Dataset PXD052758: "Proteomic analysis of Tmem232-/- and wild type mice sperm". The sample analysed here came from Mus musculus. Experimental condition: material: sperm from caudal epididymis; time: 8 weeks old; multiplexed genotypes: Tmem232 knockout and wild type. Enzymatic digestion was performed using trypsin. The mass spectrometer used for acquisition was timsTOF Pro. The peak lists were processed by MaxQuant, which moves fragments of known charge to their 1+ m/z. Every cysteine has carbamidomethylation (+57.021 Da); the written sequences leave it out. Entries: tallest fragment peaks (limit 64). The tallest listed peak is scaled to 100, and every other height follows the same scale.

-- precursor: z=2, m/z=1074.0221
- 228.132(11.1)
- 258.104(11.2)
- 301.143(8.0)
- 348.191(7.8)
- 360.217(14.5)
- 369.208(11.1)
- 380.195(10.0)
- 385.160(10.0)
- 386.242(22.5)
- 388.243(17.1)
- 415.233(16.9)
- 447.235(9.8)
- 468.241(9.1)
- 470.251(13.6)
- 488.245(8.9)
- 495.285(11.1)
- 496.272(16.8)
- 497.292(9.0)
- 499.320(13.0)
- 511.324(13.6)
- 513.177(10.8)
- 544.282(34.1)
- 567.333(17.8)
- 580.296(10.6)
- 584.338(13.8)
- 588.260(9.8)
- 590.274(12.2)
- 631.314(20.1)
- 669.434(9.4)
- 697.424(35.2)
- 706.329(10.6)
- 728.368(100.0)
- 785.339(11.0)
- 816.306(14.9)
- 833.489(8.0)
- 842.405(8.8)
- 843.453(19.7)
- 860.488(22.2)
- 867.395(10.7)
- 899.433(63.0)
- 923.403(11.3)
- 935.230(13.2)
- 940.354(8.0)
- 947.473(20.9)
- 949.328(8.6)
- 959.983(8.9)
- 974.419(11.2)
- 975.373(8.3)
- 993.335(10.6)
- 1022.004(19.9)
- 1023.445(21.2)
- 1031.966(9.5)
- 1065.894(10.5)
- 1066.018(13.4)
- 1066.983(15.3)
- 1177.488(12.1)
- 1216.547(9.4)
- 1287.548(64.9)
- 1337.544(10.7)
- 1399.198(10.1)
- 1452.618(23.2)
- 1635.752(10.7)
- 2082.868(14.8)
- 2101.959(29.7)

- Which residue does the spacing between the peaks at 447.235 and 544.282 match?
  Peak-to-peak difference 97.047; matches proline (P), residue mass 97.053.

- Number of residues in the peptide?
  It contains 21 residues.

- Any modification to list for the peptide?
  No, there is none to report.

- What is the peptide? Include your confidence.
  SVNIVALYSDGEGNPSPSQGR
Est. probability: 99%

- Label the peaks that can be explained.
  228.132 -> NI internal, 348.191 -> ALY internal, 447.235 -> y4, 495.285 -> b5-H2O, 496.272 -> b5-NH3, 544.282 -> y5, 584.338 -> b6, 631.314 -> y6, 697.424 -> b7, 728.368 -> y7, 842.405 -> y8, 843.453 -> b8-NH3, 860.488 -> b8, 867.395 -> y17 2+, 899.433 -> y9, 1022.004 -> y20-NH3 2+, 1287.548 -> y13

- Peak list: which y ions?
  y4, y5, y6, y7, y8, y9, y13 and y17.

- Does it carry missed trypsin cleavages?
  No, none.

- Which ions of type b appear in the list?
  b6, b7 and b8.